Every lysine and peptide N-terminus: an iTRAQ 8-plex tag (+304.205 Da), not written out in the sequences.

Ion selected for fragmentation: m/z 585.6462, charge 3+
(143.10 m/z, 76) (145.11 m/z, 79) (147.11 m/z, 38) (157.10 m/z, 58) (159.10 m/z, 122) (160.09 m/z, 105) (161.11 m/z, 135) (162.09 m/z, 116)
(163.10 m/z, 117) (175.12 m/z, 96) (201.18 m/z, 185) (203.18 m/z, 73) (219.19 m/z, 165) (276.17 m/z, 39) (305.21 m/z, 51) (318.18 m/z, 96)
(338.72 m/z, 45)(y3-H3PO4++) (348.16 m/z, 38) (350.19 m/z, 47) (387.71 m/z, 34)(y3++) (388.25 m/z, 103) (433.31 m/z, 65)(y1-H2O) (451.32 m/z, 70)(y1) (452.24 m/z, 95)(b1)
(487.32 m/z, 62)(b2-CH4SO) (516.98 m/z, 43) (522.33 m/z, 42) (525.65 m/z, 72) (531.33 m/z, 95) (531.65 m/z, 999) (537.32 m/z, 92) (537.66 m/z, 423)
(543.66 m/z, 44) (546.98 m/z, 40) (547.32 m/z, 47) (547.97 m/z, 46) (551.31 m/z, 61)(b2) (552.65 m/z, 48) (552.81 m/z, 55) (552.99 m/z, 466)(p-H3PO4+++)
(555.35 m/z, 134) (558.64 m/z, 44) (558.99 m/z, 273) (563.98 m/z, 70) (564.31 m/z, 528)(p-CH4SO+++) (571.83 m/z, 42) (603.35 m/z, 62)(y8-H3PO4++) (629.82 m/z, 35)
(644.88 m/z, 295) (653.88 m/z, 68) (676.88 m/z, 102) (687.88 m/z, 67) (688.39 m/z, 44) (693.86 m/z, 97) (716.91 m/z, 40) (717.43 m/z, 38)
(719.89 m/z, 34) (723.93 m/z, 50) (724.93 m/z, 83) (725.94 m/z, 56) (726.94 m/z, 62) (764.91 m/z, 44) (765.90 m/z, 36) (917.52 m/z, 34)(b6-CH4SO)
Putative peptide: M[Oxidation]VVTTERS[Phospho]K
Confidence: 0.75
Other possibilities: M[Oxidation]VVT[Phospho]TERSK, probability 0.05; M[Oxidation]VVTT[Phospho]ERSK, probability 0.05
Too few site-determining ions to place the modification firmly.
Protein's organism: Phaeodactylum tricornutum
Observed mass: 1753.917 Da

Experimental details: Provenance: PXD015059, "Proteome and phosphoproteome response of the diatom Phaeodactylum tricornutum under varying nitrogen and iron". Derived from Phaeodactylum tricornutum. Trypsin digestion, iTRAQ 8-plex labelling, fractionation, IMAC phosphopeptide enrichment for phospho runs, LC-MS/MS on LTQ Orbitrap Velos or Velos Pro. Conditions of this sample: material: cells. Proteolysis: trypsin. Spectrometer: LTQ Orbitrap Velos.